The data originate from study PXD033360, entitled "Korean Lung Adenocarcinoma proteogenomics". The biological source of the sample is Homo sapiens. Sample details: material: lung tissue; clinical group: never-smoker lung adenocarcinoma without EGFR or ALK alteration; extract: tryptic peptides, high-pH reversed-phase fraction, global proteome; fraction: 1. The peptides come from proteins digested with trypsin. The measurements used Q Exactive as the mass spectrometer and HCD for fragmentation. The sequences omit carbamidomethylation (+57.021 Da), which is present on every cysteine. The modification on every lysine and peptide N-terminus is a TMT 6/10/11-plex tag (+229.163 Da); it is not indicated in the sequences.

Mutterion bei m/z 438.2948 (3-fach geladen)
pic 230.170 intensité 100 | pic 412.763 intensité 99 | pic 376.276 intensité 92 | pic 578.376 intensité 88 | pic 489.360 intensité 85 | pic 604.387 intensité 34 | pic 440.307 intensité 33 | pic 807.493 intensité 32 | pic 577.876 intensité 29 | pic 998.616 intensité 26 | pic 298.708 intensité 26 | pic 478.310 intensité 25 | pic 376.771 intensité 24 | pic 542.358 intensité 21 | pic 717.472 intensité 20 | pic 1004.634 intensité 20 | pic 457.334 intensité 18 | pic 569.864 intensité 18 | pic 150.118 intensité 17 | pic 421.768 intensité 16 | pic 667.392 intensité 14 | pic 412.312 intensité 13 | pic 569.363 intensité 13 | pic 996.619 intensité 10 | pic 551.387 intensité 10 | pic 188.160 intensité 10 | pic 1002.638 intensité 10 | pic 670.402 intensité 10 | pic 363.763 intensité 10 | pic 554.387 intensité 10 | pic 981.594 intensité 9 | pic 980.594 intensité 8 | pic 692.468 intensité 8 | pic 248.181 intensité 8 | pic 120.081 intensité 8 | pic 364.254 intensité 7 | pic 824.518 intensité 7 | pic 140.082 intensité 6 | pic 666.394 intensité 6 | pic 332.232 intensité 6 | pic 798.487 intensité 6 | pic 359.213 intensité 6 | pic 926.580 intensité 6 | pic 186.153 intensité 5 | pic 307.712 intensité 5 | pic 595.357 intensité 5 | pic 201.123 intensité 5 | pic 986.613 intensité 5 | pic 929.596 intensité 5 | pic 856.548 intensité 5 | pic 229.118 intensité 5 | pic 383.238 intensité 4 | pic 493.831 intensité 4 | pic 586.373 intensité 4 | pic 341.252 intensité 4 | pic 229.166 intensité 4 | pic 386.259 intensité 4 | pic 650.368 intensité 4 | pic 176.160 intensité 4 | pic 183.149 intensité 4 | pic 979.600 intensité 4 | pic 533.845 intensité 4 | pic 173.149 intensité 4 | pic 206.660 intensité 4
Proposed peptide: PLRLDIK
Certainty: confident, 99%
Calculated monoisotopic mass: 1311.8644 Da | Explained intensity: 51% | Protein's organism: Homo sapiens | Observed mass: 1311.863 Da | Residues whose order the peaks leave open: none
Annotation: 201.123 internal-LD-CO, 229.118 internal-LD, 230.170 intact tag, 298.708 b(3)²⁺, 376.276 y(1), 412.312 a(2), 412.763 b(5)²⁺, 440.307 b(2), 489.360 y(2), 493.831 y(6)²⁺, 586.373 y(3)-H2O, 604.387 y(3), 692.468 b(4)-NH3, 717.472 y(4), 807.493 b(5)-NH3, 824.518 b(5), 856.548 y(5)-NH3